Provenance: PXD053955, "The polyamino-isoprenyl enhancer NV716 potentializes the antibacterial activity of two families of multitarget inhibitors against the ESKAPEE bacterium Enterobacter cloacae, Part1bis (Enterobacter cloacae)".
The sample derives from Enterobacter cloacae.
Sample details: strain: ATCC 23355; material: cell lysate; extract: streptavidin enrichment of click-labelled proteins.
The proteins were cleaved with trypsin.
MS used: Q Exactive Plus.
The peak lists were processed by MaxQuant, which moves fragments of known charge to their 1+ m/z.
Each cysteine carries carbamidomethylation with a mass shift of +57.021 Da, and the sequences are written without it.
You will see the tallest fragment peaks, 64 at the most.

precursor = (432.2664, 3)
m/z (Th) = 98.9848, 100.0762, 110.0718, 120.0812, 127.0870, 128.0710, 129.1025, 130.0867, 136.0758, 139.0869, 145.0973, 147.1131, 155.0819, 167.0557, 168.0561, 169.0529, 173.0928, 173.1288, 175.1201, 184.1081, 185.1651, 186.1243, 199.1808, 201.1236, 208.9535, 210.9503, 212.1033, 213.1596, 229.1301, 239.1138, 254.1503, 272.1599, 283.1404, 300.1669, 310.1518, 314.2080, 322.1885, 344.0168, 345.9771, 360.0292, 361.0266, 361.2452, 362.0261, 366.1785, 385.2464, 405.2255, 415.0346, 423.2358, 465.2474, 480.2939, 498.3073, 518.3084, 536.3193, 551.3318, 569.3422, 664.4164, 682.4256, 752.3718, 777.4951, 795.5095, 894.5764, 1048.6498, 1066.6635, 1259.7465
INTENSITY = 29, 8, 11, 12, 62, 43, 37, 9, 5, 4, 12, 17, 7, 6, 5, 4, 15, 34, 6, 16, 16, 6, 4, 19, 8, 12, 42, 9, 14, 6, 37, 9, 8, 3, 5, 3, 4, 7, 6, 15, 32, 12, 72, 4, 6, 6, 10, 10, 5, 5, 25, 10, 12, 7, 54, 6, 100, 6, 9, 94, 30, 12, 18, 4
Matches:
#1 GK[+43.0058]ATVILAHTIK - fairly high
PTMs: carbamylation on K2; Molecular formula: C58H103N17O16; Precursor error: +0.4 ppm; Intensity explained: 63%; Backbone bonds with an ion: 9 of 11; Protein match: Pyruvate dehydrogenase E1 component (aceE, A0A330GE00); Precursor neutral mass: 1293.777 Da; Residues whose order the peaks leave open: G1-K2, T10-I11
What each peak is: 110.07 immonium H; 129.10 y1-H2O; 130.09 y1-NH3; 145.10 internal-AT-CO; 147.11 y1; 155.08 internal-AT-H2O; 173.09 internal-AT; 173.13 internal-TV-CO; 185.17 internal-VI-CO; 201.12 internal-TV; 212.10 b2-NH3; 213.16 internal-VI; 229.13 b2; 239.11 internal-HT; 254.15 internal-ATV-H2O; 272.16 internal-ATV; 283.14 b3-NH3; 300.17 b3; 310.15 internal-AHT; 314.21 internal-TVI; 322.19 internal-LAH; 361.25 y3; 385.25 internal-ATVI; 423.24 internal-LAHT; 480.29 y4-H2O; 498.31 y4; 551.33 y5-H2O; 569.34 y5; 664.42 y6-H2O; 682.43 y6; 777.50 y7-H2O; 795.51 y7; 894.58 y8; 1048.65 y10-H2O; 1066.66 y10